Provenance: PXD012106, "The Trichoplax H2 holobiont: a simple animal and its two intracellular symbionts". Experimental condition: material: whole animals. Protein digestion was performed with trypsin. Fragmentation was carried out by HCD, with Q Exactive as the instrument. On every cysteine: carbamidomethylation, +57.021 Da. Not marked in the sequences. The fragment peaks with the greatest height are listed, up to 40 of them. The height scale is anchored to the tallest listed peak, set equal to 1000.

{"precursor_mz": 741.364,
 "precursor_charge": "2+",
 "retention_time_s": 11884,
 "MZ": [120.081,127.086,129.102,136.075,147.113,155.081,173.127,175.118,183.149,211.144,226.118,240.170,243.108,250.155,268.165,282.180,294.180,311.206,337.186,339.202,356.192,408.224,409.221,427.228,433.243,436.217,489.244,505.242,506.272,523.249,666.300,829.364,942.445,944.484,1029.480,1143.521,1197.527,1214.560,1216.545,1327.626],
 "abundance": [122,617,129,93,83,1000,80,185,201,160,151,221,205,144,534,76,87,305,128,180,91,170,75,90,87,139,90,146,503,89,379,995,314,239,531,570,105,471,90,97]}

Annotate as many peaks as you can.
175.12 = y_1 | 409.22 = y_3 | 506.27 = y_4 | 666.30 = y_5 | 829.36 = y_6 | 942.45 = y_7 | 1029.48 = y_8 | 1143.52 = y_9 | 1214.56 = y_10 | 155.08 = b_2 | 268.17 = b_3 | 339.20 = b_4 | 489.24 = y_4-NH3 | 1197.53 = y_10-NH3 | 250.16 = b_3-H2O | 436.22 = b_5-NH3 | 523.25 = b_6-NH3 | 127.09 = a_2 | 240.17 = a_3 | 311.21 = a_4 | 183.15 = internal-PL-CO | 211.14 = internal-PL | 282.18 = internal-PLA | 120.08 = imm F | 136.08 = imm Y

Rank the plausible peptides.
GPLANSIYCPSFR (confidence 0.99)

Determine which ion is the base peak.
It is b_2 at m/z 155.081: the first 2 residues (GP), charge 1+.